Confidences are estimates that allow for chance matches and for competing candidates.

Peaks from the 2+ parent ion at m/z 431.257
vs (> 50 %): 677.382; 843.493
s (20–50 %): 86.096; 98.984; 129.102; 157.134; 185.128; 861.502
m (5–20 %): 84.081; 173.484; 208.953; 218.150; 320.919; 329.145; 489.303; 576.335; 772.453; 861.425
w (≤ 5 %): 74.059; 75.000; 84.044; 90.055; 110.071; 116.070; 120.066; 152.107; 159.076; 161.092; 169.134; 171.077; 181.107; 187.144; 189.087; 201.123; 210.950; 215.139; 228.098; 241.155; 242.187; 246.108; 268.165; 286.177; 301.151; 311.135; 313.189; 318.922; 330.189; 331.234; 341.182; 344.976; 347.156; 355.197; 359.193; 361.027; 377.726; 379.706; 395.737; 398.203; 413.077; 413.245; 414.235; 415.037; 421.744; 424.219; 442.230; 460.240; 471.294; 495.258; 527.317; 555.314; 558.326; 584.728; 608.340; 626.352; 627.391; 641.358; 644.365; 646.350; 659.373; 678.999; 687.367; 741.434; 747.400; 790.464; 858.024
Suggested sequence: ALTSGTIKA, probability 99%
Calculated monoisotopic mass: 860.4967 Da
Explained intensity: 61%
Bond coverage: 7 of 8
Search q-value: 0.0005
Neutral mass: 860.499 Da
Order not fixed by the main ion series: G5-T6
Annotation:
  74.059 T immonium
  84.081 K-NH3 immonium
  86.096 L/I immonium
  90.055 y1
  157.134 a2
  159.076 internal-GT
  161.092 internal-TS-CO
  171.077 internal-TS-H2O
  185.128 b2
  187.144 internal-LT-CO
  189.087 internal-TS
  201.123 y2-NH3
  215.139 internal-LT
  218.150 y2
  228.098 internal-TSG-H2O
  242.187 internal-IK
  246.108 internal-TSG
  268.165 b3-H2O
  286.177 b3
  330.189 y7-H2O 2+
  331.234 y3
  347.156 internal-TSGT
  355.197 b4-H2O
  359.193 internal-LTSG
  377.726 b8-H2O 2+
  395.737 y8 2+
  471.294 y5-H2O
  489.303 y5
  558.326 y6-H2O
  576.335 y6
  626.352 b7-H2O
  644.365 b7
  659.373 y7-H2O
  677.382 y7
  772.453 b8
  790.464 y8
  861.502 parent

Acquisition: Species: Homo sapiens. Digestion enzyme: none used. Instrument = Orbitrap Fusion.